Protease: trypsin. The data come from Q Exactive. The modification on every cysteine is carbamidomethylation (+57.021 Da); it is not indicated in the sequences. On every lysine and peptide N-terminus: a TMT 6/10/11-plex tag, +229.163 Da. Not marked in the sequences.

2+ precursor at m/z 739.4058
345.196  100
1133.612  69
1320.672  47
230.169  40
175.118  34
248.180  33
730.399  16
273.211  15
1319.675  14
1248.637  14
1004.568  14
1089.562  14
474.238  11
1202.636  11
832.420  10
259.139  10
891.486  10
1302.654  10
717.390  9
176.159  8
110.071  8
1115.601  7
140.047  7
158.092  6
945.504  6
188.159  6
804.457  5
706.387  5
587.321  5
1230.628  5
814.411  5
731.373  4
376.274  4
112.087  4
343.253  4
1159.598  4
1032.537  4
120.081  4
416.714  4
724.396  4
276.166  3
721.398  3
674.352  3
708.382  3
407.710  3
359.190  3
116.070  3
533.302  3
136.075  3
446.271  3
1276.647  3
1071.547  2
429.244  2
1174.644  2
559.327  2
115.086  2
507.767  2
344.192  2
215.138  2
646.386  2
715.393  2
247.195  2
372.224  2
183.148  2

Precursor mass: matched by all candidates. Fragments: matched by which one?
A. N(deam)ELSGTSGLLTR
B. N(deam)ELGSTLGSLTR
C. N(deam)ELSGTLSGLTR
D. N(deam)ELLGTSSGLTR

C, which is N(deam)ELSGTLSGLTR.

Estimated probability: 0.99
Peak annotations: 175.118 (y1), 276.166 (y2), 446.271 (y4), 533.302 (y5), 646.386 (y6), 804.457 (y8), 891.486 (y9), 1004.568 (y10), 1133.612 (y11), 345.196 (b1), 474.238 (b2), 587.321 (b3), 674.352 (b4), 731.373 (b5), 832.420 (b6), 945.504 (b7), 1032.537 (b8), 1089.562 (b9), 1202.636 (b10), 158.092 (y1-NH3), 259.139 (y2-NH3), 372.224 (y3-NH3), 429.244 (y4-NH3), 1115.601 (y11-H2O), 814.411 (b6-H2O), 1071.547 (b9-H2O), 559.327 (a3), 1174.644 (a10), 730.399 (precursor-H2O++), 215.138 (TL internal), 359.190 (LSGT internal), 112.087 (immonium R-NH3), 230.169 (tag ion)